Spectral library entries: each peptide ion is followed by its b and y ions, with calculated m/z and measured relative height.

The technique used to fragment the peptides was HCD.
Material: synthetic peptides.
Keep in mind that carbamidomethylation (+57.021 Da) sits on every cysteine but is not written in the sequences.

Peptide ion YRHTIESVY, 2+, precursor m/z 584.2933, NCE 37
- 182.081 | 100 = y1
- 279.643 | 67 = b4^2+
- 281.150 | 18 = y2
- 320.172 | 38 = b2
- 336.185 | 29 = b5^2+
- 400.706 | 71 = b6^2+
- 444.222 | 50 = b7^2+
- 457.231 | 40 = b3
- 497.224 | 4 = y4
- 558.278 | 67 = b4
- 610.308 | 1 = y5
- 671.362 | 28 = b5
- 800.405 | 52 = b6
- 887.437 | 40 = b7
- 986.505 | 5 = b8

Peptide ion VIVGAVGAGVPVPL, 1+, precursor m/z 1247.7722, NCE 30
- 213.160 | 10 = b2
- 229.155 | 99 = y2
- 312.228 | 7 = b3
- 369.250 | 13 = b4
- 425.276 | 23 = y4
- 440.287 | 79 = b5
- 539.355 | 36 = b6
- 596.377 | 33 = b7
- 667.414 | 26 = b8
- 724.435 | 100 = b9
- 823.504 | 18 = b10
- 920.556 | 5 = b11

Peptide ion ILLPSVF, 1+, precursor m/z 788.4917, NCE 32
- 166.086 | 4 = y1
- 227.175 | 42 = b2
- 265.155 | 27 = y2
- 340.259 | 6 = b3
- 352.187 | 6 = y3
- 437.312 | 1 = b4
- 449.239 | 100 = y4
- 524.344 | 1 = b5
- 562.324 | 15 = y5
- 623.413 | 2 = b6

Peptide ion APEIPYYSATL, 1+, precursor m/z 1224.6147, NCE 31
- 169.097 | 17 = b2
- 233.150 | 5 = y2
- 298.140 | 100 = b3
- 411.224 | 46 = b4
- 508.277 | 9 = b5
- 671.340 | 14 = b6
- 814.398 | 100 = y7
- 834.403 | 21 = b7
- 921.435 | 8 = b8
- 927.482 | 15 = y8
- 992.472 | 7 = b9
- 1093.520 | 6 = b10

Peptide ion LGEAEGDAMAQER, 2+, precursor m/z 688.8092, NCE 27
- 171.113 | 21 = b2
- 175.119 | 5 = y1
- 300.155 | 31 = b3
- 304.162 | 8 = y2
- 371.193 | 20 = b4
- 432.220 | 11 = y3
- 500.235 | 12 = b5
- 503.257 | 28 = y4
- 503.717 | 2 = y9^2+
- 539.235 | 8 = y10^2+
- 557.257 | 2 = b6
- 603.756 | 3 = y11^2+
- 632.267 | 4 = y12^2+
- 634.298 | 25 = y5
- 672.284 | 5 = b7
- 705.335 | 32 = y6
- 743.321 | 3 = b8
- 820.362 | 19 = y7
- 874.361 | 3 = b9
- 877.383 | 100 = y8
- 945.398 | 1 = b10
- 1006.426 | 56 = y9
- 1073.457 | 1 = b11
- 1077.463 | 39 = y10
- 1206.505 | 4 = y11
- 1263.527 | 11 = y12

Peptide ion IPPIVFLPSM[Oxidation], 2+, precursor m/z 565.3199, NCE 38
- 166.053 | 63 = y1
- 211.144 | 40 = b2
- 253.085 | 61 = y2
- 308.197 | 43 = b3
- 350.138 | 100 = y3
- 463.222 | 10 = y4
- 667.418 | 59 = b6
- 780.502 | 13 = b7
- 1016.549 | 7 = y9